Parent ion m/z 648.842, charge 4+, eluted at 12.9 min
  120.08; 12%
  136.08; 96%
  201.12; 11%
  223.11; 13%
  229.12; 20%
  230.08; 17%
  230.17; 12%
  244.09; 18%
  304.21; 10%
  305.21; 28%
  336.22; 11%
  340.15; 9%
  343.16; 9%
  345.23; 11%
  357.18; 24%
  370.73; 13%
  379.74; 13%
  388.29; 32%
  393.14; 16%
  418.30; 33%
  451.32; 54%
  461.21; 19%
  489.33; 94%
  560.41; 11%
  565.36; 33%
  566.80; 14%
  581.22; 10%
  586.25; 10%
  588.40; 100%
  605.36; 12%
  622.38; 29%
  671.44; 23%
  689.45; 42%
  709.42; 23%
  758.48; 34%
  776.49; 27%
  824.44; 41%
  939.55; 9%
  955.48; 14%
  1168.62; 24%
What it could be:
1) [TMTpro]-LAVTSYNDIQDLMDSGNK[TMTpro] 0.99
Theoretical neutral mass: 2591.3398 Da | Share of listed intensity explained: 82% | Cleavages seen: 13 of 17 | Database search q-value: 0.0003 | Protein: Kinesin-like protein KIF1A (KIF1A, Q12756) | Position in protein: 184-201 | Species: Homo sapiens | Neutral mass: 2591.339 Da | Order not shown by the fragments: N7-D8, I9-L12
Fragment matches: 136.08 Imm-Y, 201.12 internal-VT, 229.12 internal-DI, 230.08 internal-ND, 244.09 internal-QD, 305.21 whole tag, 343.16 internal-NDI, 357.18 internal-DIQ, 393.14 internal-YND, 418.30 b1, 451.32 y1, 489.33 b2, 560.41 a3, 565.36 y2, 588.40 b3, 605.36 y3-17, 622.38 y3, 671.44 b4-18, 689.45 b4, 709.42 y4, 758.48 b5-18, 776.49 b5, 824.44 y5, 939.55 b6, 955.48 y6, 1168.62 b8

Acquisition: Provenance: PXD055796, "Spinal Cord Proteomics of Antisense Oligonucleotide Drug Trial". The sample comes from Homo sapiens. Recorded for this sample: run type: fraction series; material: spinal cord tissue; extract: high-pH reversed-phase peptide fraction; fraction: 87. The protease here was trypsin. Mass spectrometer: Orbitrap Astral. Fragmentation method: HCD.